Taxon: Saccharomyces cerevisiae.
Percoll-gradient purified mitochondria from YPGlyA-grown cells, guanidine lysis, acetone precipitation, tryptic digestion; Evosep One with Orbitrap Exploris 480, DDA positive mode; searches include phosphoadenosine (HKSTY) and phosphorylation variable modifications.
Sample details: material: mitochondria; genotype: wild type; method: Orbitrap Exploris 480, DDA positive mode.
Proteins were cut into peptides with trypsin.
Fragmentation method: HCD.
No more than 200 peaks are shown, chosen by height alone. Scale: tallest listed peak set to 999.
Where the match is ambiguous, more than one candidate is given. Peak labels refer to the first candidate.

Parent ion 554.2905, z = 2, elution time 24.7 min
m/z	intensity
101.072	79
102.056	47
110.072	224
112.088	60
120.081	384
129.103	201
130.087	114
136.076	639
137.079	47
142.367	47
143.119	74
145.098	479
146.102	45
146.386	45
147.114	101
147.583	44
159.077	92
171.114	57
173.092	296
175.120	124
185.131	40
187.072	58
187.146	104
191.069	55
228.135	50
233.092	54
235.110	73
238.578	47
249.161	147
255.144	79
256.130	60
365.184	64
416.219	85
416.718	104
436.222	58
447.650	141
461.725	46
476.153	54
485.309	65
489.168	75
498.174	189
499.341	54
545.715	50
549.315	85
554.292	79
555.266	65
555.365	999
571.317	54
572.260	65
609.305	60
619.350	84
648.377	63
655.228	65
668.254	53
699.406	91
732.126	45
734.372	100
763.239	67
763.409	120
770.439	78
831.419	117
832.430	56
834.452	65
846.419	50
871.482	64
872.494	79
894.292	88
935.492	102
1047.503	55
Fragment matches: 147.114: y1, 365.184: y3, 436.222: y4, 549.315: y5, 648.377: y6, 763.409: y7, 834.452: y8, 935.492: y9, 173.092: b2, 129.103: y1-18, 130.087: y1-17, 485.309: y5-64, 699.406: y7-64, 256.130: b3-18, 145.098: a2, 554.292: precursor^2, 146.102: a2+i
Candidates, best first:
1. TATADVLAM[Oxidation]AK (0.99)
PTMs: oxidation on M9 | Monoisotopic mass: 1106.5642 Da | Mass error: +2.1 ppm | Protein match: Cytochrome b-c1 complex subunit Rieske, mitochondrial (RIP1, P08067) | Residues: 83-93 | Taxon: Saccharomyces cerevisiae | Specificity: one end was not made by the enzyme